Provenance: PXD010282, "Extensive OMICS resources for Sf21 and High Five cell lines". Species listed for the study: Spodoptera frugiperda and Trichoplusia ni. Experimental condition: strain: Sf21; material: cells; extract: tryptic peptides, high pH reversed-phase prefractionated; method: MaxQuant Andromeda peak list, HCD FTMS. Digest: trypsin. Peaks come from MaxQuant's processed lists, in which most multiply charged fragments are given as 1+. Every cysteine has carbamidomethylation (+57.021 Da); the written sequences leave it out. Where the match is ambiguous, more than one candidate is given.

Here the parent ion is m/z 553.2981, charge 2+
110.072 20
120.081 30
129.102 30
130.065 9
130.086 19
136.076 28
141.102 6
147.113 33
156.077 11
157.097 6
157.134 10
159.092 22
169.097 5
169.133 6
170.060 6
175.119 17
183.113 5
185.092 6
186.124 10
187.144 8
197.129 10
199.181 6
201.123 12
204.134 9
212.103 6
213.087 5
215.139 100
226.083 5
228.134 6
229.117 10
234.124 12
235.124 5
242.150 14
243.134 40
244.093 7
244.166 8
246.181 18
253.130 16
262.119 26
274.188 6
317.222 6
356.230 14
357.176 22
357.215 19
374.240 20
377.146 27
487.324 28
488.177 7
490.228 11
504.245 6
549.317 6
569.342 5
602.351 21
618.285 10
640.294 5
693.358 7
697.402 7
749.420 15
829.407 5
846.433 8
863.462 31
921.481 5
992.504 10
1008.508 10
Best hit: LENFDIQVK (prob. 0.99)
Modified residues: none | Elemental formula: C50H80N12O16 | Calculated monoisotopic mass: 1104.5815 Da | Mass error: +0.1 ppm | Bonds covered: 8 of 8 | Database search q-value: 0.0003
Fragment assignments: 147.113 -> y1+; 246.181 -> y2+; 374.240 -> y3+; 487.324 -> y4+; 244.166 -> y4++; 602.351 -> y5+; 749.420 -> y6+; 863.462 -> y7+; 992.504 -> y8+; 243.134 -> b2+; 357.176 -> b3+; 504.245 -> b4+; 129.102 -> y1-H2O+; 130.086 -> y1-NH3+; 356.230 -> y3-H2O+; 357.215 -> y3-NH3+; 846.433 -> y7-NH3+; 215.139 -> a2+; 201.123 -> internal DI-CO; 226.083 -> internal EN-H2O; 228.134 -> internal QV; 229.117 -> internal DI; 234.124 -> internal NF-CO; 242.150 -> internal IQ; 244.093 -> internal EN; 262.119 -> internal NF; 377.146 -> internal NFD; 490.228 -> internal NFDI; 120.081 -> F immonium